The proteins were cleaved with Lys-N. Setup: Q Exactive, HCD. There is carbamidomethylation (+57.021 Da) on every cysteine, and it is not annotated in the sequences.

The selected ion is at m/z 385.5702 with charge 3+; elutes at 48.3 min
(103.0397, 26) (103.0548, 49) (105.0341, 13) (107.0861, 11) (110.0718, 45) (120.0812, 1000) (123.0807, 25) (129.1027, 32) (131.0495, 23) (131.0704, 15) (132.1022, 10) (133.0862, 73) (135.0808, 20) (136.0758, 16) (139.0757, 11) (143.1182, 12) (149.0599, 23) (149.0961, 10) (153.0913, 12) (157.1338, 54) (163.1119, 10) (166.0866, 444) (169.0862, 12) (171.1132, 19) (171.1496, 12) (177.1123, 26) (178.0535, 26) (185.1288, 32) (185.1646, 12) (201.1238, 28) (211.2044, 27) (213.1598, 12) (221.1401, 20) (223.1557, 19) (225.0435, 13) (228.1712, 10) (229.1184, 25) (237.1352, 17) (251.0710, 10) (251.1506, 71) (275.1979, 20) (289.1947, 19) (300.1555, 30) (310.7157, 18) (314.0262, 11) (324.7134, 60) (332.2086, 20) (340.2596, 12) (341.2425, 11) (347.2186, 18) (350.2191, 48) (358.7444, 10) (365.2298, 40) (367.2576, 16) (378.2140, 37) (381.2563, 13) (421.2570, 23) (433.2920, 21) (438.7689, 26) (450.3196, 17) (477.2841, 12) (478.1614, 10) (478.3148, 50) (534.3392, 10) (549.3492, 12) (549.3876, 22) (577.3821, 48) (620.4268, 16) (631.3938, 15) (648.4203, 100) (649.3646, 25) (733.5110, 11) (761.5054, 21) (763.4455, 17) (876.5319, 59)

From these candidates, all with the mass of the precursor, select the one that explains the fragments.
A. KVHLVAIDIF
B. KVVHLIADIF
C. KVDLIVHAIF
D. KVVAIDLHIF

KVHLVAIDIF (A).

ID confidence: almost certain, 99%
Fragment ions: 110.0718 immonium H; 120.0812 immonium F; 143.1182 internal-VA-CO; 157.1338 internal-AI-CO; 166.0866 y1; 171.1132 internal-VA; 185.1288 internal-AI; 185.1646 internal-LV-CO; 201.1238 internal-ID-CO; 213.1598 internal-LV; 223.1557 internal-HL-CO; 228.1712 b2; 229.1184 internal-ID; 237.1352 internal-VH; 251.1506 internal-HL; 289.1947 b5^2; 300.1555 internal-AID; 324.7134 b6^2; 347.2186 b3-H2O; 350.2191 internal-VHL; 365.2298 b3; 381.2563 b7^2; 421.2570 internal-HLVA; 438.7689 b8^2; 450.3196 a4; 478.3148 b4; 549.3876 a5; 577.3821 b5; 620.4268 a6; 631.3938 b6-NH3; 648.4203 b6; 733.5110 a7; 761.5054 b7; 876.5319 b8